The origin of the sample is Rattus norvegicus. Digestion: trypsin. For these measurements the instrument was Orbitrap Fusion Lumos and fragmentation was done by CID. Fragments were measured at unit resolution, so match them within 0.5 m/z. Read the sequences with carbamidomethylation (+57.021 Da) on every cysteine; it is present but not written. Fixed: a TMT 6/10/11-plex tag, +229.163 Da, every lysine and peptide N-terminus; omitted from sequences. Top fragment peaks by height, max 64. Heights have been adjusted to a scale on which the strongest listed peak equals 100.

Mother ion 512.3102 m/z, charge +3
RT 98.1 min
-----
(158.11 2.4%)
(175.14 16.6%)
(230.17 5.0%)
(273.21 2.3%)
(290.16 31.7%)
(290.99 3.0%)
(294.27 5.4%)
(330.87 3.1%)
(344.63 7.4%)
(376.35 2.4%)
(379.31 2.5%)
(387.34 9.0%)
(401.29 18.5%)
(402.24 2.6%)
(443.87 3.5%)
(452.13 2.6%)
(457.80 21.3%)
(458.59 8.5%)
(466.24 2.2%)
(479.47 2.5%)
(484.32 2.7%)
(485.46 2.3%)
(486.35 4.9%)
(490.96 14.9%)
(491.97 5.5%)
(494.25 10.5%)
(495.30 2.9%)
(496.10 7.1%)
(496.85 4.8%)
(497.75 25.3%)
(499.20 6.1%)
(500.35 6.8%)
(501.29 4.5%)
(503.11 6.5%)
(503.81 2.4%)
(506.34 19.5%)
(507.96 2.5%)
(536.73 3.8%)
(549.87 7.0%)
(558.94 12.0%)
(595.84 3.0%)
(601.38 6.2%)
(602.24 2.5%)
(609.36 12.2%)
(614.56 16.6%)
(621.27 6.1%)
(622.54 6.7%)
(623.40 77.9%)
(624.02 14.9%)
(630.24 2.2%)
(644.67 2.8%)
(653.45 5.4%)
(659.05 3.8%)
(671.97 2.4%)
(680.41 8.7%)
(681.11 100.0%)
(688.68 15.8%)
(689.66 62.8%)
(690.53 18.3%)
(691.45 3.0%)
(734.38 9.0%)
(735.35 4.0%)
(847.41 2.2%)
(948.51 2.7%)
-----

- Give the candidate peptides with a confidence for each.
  {"KTILTTEDR": "secure, 99%"}

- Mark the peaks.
  158.11 (y1-NH3), 175.14 (y1), 290.16 (y2), 401.29 (b3++ or y3-H2O), 457.80 (b4++), 506.34 (prec-H2O+++), 558.94 (b6++), 614.56 (b7-H2O++), 621.27 (y5), 623.40 (b7++), 681.11 (b8++), 688.68 (b2), 734.38 (y6), 735.35 (y6 isotope), 847.41 (y7), 948.51 (y8)

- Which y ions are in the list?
  y1, y2, y5, y6, y7 and y8.

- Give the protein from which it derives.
  Flavin-containing monooxygenase 5 (Fmo5, Q8K4C0), residues 486 to 494.